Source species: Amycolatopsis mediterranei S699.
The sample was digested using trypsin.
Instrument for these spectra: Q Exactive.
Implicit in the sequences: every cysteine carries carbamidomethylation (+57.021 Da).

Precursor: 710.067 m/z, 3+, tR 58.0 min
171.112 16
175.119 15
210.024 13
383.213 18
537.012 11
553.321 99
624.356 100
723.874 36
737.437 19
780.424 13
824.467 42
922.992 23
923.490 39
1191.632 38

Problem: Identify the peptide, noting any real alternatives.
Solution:
1) GLLSVVIHDAGELSLAGLAHR (confidence 99%)

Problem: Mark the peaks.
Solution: {"y1": 175.119, "y3": 383.213, "y5": 553.321, "y6": 624.356, "y7": 737.437, "y8": 824.467, "y14++": 723.874, "y15++": 780.424, "y18++": 922.992, "b2": 171.112, "b12": 1191.632, "y18++ 13C": 923.490}

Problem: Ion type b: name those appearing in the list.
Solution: b2 and b12.

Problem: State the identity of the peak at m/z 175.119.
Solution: The peak at m/z 175.119 is assigned to y1, which represents the last residue (R), charge 1+.

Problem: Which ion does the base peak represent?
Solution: The ion y6 accounts for m/z 624.356: the last 6 residues (AGLAHR), charge 1+.